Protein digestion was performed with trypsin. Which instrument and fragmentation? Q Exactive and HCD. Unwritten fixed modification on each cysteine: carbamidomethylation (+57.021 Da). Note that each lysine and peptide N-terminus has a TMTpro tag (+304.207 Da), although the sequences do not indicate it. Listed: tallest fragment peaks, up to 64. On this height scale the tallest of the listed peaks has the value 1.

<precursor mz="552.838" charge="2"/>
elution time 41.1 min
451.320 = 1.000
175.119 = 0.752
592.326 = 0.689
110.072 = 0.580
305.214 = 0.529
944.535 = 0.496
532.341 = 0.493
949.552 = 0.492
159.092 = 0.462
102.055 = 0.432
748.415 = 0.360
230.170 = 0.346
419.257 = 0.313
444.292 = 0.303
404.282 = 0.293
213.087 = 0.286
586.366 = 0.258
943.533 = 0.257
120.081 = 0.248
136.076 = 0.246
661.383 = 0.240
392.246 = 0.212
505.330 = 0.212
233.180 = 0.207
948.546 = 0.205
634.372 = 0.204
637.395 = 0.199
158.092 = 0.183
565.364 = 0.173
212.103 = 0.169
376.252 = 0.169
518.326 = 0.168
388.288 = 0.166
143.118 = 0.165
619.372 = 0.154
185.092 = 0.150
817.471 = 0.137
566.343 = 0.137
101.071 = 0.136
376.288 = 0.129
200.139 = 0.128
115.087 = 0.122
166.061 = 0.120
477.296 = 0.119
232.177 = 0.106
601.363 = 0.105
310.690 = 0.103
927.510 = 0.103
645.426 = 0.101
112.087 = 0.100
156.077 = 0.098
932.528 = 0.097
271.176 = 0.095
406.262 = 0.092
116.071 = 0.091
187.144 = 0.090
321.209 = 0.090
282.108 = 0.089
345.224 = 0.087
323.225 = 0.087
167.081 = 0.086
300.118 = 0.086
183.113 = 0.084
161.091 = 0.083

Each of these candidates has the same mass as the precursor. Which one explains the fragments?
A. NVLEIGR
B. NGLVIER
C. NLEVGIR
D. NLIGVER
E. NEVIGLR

Chosen: C (NLEVGIR).

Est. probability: 99%
What each peak is:
ion	m/z
y1	175.119
y3	345.224
y4	444.292
b1	419.257
b2	532.341
b3	661.383
b5	817.471
y1-NH3	158.092
y2-NH3	271.176
E immonium	102.055
R-NH3 immonium	112.087
whole tag	305.214